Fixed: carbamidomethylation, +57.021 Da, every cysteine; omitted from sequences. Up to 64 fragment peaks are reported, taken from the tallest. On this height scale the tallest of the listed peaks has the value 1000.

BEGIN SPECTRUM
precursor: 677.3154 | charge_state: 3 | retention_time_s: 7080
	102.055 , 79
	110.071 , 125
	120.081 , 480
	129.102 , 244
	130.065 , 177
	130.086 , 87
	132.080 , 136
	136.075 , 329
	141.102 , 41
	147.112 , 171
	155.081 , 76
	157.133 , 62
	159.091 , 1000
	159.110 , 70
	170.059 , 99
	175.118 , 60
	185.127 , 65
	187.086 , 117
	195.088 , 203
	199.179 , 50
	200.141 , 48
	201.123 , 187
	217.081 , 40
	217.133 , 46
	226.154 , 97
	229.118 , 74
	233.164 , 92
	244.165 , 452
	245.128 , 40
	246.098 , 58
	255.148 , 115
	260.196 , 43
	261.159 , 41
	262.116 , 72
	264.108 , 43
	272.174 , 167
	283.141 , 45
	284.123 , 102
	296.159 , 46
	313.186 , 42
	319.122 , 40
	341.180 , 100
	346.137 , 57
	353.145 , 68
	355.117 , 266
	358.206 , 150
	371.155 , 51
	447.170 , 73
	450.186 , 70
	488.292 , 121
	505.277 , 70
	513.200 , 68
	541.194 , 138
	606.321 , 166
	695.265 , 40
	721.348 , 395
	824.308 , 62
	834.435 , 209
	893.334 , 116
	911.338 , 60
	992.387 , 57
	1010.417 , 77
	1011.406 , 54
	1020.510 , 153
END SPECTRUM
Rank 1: GHCWPGESVWIDTFNPK, near certain, 99%
Mods: only the fixed ones
Calculated monoisotopic mass: 2028.9152 Da
Matched intensity: 70%
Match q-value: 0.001
From protein: Glucosidase II subunit alpha (DASC09_049360, A0AAV5QSW3)
Residues: 495-511
Neutral mass: 2028.924 Da
Cleavage: one end was not made by the enzyme
Fragment ions: 159.091 imm(W), 120.081 imm(F), 244.165 y2, 721.348 y6, 355.117 b3, 129.102 y1-H2O, 834.435 y7, 195.088 b2, 201.123 internal-ID-CO, 147.112 y1, 606.321 y5, 1020.510 y8, 358.206 y3, 541.194 b4, 110.071 imm(H), 893.334 b8-H2O, 284.123 internal-PGE, 341.180 y3-NH3, 226.154 y2-H2O, 130.086 y1-NH3, 102.055 imm(E), 1010.417 b9, 155.081 internal-PG, 229.118 internal-ID, 447.170 b8-H2O 2+, 262.116 internal-FN, 505.277 y4, 513.200 a4, 824.308 b7, 911.338 b8, 992.387 b9-H2O, 371.155 internal-PGES, 695.265 b6, 217.081 internal-ES

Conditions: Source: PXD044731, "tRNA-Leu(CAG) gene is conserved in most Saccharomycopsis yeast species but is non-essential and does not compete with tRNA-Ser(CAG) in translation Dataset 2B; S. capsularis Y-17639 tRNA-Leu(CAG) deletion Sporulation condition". Sample species: Saccharomycopsis capsularis. Cells scraped from YM agar after 24 days; Preomics iST lysis, LysC/trypsin digestion, optional iST fractionation; C18 nanoLC (60 or 180 min gradient) on Q Exactive, data-dependent top-12 HCD. Experimental condition: strain: NRRL Y-17639; genotype: tRNA-Leu(CAG) deletion; material: cells; treatment: sporulation condition; medium: YM agar; time: 24 days at 25 °C. The protease here was trypsin. Measured on Q Exactive (HCD).